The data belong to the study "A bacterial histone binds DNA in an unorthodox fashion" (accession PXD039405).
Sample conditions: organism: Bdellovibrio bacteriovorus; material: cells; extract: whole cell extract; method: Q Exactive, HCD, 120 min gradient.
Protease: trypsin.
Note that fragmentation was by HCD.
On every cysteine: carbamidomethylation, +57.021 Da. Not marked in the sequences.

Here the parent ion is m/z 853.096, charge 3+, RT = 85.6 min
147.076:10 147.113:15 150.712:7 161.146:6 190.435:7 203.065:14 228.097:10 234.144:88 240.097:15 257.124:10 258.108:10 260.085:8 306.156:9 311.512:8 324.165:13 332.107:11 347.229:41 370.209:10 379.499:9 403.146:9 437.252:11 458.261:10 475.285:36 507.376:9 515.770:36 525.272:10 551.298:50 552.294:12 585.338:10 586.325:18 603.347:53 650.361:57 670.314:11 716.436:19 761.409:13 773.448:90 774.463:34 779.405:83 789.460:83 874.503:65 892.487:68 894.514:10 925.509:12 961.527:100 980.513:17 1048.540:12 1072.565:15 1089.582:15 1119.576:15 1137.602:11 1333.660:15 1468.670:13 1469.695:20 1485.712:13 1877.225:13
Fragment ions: y1 +K 147.113, y2 +S 234.144, y3 +I 347.229, y4 +Q 475.285, y5 +Q 603.347, y6 +I 716.436, y7 +G 773.448, y8 +T 874.503, y9 +S 961.527, y10 +Q 1089.582, y12 +DE 1333.660, b3 +VSH 324.165, b4 +L 437.252, b5 +N 551.298, b6 +V 650.361, b7 +E 779.405, b8 +I 892.487, b11 +SSA 1137.602, b14 +SDE 1468.670, y4-NH3 458.261, y5-H2O 585.338, y5-NH3 586.325, y10-NH3 1072.565, b3-H2O 306.156, b7-H2O 761.409, b10-H2O 1048.540, b10-NH3(2+) 525.272, b11-H2O 1119.576, SD internal 203.065, EQ-H2O internal 240.097, QQ internal 257.124, EQ internal 258.108, SDE internal 332.107, IQQ internal 370.209, ASDE internal 403.146
Call: VSHLNVEISSASDEQSTGIQQISK (99%)
Mods: none | Chemical formula: C106H177N31O42 | Theoretical neutral mass: 2556.2667 Da | Cleavages seen: 18 of 23 | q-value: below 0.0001 | From protein: MCP methyl chemotaxis protein (mcp, Q6MKA4) | Residues: 534-557 | Species: Bdellovibrio bacteriovorus | Precursor neutral mass: 2556.266 Da | Stretches of unproven order: V1-H3, S9-A11, D13-E14